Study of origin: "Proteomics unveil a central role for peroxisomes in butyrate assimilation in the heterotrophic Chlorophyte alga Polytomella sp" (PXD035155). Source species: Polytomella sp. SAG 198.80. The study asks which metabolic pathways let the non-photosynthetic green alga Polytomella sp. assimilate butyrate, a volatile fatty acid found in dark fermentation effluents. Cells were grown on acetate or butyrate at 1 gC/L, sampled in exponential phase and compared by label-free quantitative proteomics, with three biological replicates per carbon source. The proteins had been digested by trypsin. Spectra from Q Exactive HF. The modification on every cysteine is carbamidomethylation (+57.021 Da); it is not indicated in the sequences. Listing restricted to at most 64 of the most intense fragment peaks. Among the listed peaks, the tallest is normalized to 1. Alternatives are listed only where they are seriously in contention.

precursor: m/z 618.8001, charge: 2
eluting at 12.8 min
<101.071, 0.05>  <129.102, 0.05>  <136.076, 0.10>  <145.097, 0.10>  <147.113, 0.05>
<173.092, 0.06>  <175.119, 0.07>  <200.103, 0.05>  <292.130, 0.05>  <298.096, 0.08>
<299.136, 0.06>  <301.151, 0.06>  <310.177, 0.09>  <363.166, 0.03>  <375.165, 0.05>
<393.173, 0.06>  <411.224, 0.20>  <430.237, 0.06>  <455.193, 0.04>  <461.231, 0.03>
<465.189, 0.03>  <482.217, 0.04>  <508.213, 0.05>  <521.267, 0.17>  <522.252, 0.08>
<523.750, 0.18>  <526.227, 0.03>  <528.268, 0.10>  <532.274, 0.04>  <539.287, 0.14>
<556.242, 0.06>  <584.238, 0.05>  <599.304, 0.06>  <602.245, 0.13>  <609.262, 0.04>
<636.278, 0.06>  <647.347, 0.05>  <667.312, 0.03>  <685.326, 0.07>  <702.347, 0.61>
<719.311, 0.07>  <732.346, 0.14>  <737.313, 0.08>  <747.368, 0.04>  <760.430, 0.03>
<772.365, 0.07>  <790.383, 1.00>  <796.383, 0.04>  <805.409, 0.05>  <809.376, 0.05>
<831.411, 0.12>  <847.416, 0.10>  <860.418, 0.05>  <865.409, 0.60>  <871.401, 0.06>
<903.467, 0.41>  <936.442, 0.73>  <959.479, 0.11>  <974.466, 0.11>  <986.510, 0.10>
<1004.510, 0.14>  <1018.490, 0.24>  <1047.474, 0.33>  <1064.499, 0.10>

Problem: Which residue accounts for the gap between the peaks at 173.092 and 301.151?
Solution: Observed 128.059, residue mass 128.059, matched to glutamine (Q).

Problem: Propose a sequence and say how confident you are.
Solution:
1. TAQAYYQTYK (99%)

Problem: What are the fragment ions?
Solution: 101.071 immonium Q; 129.102 y1-H2O; 136.076 immonium Y; 145.097 a2; 147.113 y1; 173.092 b2; 200.103 internal-AQ; 292.130 internal-YQ; 301.151 b3; 310.177 y2; 363.166 internal-QAY; 411.224 y3; 455.193 internal-YYQ; 521.267 y4-H2O; 522.252 y4-NH3; 523.750 y8-H2O++; 526.227 internal-QAYY; 539.287 y4; 556.242 internal-YYQT; 685.326 y5-NH3; 702.347 y5; 865.409 y6; 936.442 y7; 1047.474 y8-NH3; 1064.499 y8